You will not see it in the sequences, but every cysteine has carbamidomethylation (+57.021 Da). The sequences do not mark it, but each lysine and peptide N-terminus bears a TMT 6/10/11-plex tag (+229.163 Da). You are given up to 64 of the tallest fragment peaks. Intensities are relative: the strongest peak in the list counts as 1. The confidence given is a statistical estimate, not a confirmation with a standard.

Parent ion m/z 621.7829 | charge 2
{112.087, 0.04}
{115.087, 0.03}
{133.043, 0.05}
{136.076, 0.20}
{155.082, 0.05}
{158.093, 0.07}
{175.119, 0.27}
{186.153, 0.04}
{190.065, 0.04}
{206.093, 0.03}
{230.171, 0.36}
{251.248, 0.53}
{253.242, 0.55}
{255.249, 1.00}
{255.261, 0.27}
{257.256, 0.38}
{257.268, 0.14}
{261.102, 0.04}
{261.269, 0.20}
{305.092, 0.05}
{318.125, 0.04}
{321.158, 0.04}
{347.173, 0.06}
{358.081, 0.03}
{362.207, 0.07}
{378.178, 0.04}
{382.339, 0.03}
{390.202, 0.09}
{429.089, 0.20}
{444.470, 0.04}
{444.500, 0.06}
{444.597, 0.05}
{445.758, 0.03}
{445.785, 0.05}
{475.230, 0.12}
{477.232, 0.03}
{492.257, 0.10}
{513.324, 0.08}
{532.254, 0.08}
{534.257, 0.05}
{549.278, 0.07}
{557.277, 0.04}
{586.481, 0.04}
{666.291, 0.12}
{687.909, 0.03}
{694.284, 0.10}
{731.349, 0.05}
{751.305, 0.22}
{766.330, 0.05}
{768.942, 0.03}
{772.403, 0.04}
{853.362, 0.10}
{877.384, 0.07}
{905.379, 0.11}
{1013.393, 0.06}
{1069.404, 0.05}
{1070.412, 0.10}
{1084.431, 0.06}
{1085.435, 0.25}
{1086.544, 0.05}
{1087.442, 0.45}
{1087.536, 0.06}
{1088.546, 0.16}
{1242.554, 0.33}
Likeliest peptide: CSGCGPGYR
Estimated probability: 99%
Chemical formula: C47[13C]4H80N15[15N]O16S2 | Calculated monoisotopic mass: 1241.5484 Da | Mass error: +2.3 ppm | Matched intensity: 34% | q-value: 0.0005 | Protein: Methanethiol oxidase (A0A3Q2CXJ8) | Position in protein: 4-12 | Precursor neutral mass: 1241.551 Da | Stretches of unproven order: P6-G7
Explained peaks: 112.09 = imm. R-NH3, 133.04 = imm. C(cam), 136.08 = imm. Y, 158.09 = y1-NH3, 175.12 = y1, 230.17 = intact tag, 305.09 = internal-SGC, 321.16 = y2-NH3, 362.21 = a1, 378.18 = y3-NH3, 390.20 = b1, 475.23 = y4-NH3, 477.23 = b2, 492.26 = y4, 532.25 = y5-NH3, 534.26 = b3, 549.28 = y5, 666.29 = a4, 694.28 = b4, 751.31 = b5, 766.33 = y7, 853.36 = y8, 877.38 = a7, 905.38 = b7, 1242.55 = precursor

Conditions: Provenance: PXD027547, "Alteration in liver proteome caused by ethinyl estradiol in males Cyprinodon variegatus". The sample comes from Cyprinodon variegatus. Sample details: run type: fraction series; material: liver; sex: male; TMT mix: 5 ethinyl estradiol 100 ng/L pools and 5 solvent control (DMSO) pools; time: 7 days exposure. Proteins were cut into peptides with trypsin. These spectra were measured on LTQ Orbitrap Elite.